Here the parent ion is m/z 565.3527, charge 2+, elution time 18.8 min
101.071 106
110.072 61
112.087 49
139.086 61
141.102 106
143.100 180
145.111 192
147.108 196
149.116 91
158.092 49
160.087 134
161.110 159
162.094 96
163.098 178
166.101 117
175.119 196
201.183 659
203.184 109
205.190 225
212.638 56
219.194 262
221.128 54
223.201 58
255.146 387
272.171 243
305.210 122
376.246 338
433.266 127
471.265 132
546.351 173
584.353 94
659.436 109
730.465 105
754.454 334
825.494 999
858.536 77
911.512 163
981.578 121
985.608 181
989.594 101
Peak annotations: {"101.071": "immonium Q", "112.087": "immonium R-NH3", "158.092": "y1-NH3", "175.119": "y1", "255.146": "y2-NH3", "272.171": "y2", "305.210": "tag ion", "376.246": "b1", "433.266": "b2", "471.265": "y4", "546.351": "b3", "584.353": "y5", "659.436": "b4", "730.465": "b5", "754.454": "y7", "858.536": "b6"}
Possible identities:
  (itraq8)-AGLLAQPR	0.99
Mods: an iTRAQ 8-plex tag on the N-terminus
Calculated mass: 1128.6922 Da
Share of listed intensity explained: 37%
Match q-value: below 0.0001
Protein: Mitochondrial import inner membrane translocase subunit (A0A3Q1FFH8)
Residues: 82-89

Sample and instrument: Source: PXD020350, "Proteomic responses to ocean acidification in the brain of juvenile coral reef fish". The sample was taken from Acanthochromis polyacanthus. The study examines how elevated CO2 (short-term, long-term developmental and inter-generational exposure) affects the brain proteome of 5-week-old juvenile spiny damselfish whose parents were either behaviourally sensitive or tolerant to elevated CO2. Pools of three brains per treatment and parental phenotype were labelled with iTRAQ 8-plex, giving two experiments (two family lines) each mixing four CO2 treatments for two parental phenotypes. Recorded for this sample: material: whole brain; time: juvenile, 5 weeks old; extract: protein, tryptic peptides, SCX fractionated; mixed channels: control and elevated CO2 (short-term, long-term, inter-generational) for sensitive and tolerant parental phenotypes. Digestion of the proteins employed trypsin. MS instrument: Q Exactive HF.